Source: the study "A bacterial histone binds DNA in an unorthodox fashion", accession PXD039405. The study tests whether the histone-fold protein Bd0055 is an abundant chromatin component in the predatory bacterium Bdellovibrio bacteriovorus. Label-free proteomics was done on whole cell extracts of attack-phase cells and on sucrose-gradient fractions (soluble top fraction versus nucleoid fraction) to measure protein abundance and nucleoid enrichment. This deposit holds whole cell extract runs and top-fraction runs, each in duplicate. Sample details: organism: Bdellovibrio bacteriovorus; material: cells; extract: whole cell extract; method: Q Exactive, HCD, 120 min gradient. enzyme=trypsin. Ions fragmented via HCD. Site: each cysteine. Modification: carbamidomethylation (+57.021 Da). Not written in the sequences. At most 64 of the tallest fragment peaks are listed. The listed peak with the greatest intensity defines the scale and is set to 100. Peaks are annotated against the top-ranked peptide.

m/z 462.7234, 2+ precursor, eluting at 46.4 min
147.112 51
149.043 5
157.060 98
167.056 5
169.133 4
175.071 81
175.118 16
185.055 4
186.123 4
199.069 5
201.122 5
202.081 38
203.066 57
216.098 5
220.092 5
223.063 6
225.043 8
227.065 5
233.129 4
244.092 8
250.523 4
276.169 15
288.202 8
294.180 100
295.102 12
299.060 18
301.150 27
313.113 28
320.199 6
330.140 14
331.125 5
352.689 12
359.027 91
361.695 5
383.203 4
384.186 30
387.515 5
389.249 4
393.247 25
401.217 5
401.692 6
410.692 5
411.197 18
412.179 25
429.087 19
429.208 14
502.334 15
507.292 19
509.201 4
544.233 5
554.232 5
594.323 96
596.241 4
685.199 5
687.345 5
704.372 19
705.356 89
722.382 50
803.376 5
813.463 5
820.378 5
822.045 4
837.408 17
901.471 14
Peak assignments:
| m/z | ion |
|---|---|
| 147.112 | y1 |
| 294.180 | y2 |
| 393.247 | y3 |
| 507.292 | y4 |
| 594.323 | y5 |
| 722.382 | y6 |
| 361.695 | y6^2+ |
| 837.408 | y7 |
| 203.066 | b2 |
| 331.125 | b3 |
| 276.169 | y2-H2O |
| 704.372 | y6-H2O |
| 705.356 | y6-NH3 |
| 352.689 | y6-H2O^2+ |
| 820.378 | y7-NH3 |
| 410.692 | y7-NH3^2+ |
| 185.055 | b2-H2O |
| 313.113 | b3-H2O |
| 175.071 | a2 |
| 202.081 | internal SN |
| 216.098 | internal QS |
| 244.092 | internal DQ |
| 301.150 | internal SNV |
| 330.140 | internal QSN |
| 429.208 | internal QSNV |
Sequences that fit: {"SDQSNVFK": "99%"}
Mods: none | Molecular formula: C39H61N11O15 | Error: -2.8 ppm | Share of listed intensity explained: 61% | Backbone bonds with an ion: 7 of 7 | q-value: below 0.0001 | Taxon: Bdellovibrio bacteriovorus